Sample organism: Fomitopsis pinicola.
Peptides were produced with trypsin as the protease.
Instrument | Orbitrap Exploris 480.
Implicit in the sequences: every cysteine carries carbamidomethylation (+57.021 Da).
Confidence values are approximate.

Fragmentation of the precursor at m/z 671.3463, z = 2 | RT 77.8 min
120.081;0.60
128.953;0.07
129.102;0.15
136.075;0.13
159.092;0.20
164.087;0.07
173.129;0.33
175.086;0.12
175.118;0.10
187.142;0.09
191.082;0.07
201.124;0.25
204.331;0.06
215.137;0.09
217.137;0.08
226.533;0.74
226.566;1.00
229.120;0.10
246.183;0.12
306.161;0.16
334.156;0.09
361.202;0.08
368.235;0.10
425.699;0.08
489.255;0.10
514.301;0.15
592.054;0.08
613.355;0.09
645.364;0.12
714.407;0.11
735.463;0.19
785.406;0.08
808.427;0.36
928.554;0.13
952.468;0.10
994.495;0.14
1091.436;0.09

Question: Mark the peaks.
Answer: y2 +VK (246.183), y3 +D (361.202), y6 +GVQ (645.364), y7 +Y (808.427), y8 +W (994.495), b2 +SL (201.124), y1-H2O (129.102), a2 (173.129), immonium F (120.081), immonium Y (136.075), immonium W (159.092)

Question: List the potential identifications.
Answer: SLFWYGVQDVK
Chance of being right: 99%

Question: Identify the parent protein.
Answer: acetylglutamate kinase (DAEQUDRAFT_732369, A0A165LNR6, Daedalea quercina), residues 467 to 477; it is shared, with other genes numbering 1.